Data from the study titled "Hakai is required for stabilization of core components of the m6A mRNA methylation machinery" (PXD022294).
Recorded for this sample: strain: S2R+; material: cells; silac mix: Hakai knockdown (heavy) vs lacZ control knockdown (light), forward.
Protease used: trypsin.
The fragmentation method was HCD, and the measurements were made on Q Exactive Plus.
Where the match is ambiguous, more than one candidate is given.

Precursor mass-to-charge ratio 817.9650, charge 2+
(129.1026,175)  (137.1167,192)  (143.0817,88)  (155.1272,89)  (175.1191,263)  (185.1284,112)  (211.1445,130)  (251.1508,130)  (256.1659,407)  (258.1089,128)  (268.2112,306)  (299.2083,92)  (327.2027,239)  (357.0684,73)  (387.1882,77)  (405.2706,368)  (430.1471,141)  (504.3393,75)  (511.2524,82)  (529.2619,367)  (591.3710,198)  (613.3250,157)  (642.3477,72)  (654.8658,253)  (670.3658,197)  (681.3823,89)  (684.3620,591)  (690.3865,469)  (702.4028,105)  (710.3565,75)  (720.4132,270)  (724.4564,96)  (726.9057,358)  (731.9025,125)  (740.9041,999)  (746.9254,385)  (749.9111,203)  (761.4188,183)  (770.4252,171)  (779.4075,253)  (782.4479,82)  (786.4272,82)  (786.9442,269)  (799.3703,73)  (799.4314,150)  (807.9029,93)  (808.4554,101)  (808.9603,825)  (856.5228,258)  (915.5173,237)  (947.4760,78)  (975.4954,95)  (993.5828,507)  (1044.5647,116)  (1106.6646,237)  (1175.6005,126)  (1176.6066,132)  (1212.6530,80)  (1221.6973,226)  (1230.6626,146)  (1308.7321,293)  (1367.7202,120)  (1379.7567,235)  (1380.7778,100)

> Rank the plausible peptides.
AAIASDIHK(+8)ESVHLK(+8)
Chance of being right: 99%

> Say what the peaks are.
y1-H2O	137.1167
b2	143.0817
y1	155.1272
AI internal	185.1284
IH internal	251.1508
b3	256.1659
y2	268.2112
a4	299.2083
b4	327.2027
IASD internal	387.1882
y3	405.2706
y4	504.3393
b6-H2O	511.2524
b6	529.2619
y5	591.3710
b7	642.3477
y11(2+)	654.8658
y12-H2O(2+)	681.3823
b13(2+)	684.3620
y12(2+)	690.3865
y6-H2O	702.4028
y6	720.4132
b14-H2O(2+)	731.9025
b14(2+)	740.9041
y13(2+)	746.9254
b8	779.4075
y14(2+)	782.4479
precursor-H2O(2+)	808.9603
y7	856.5228
b9	915.5173
y8	993.5828
b10	1044.5647
y9	1106.6646
b12-H2O	1212.6530
y10	1221.6973
b12	1230.6626
y11	1308.7321
b13	1367.7202
y12	1379.7567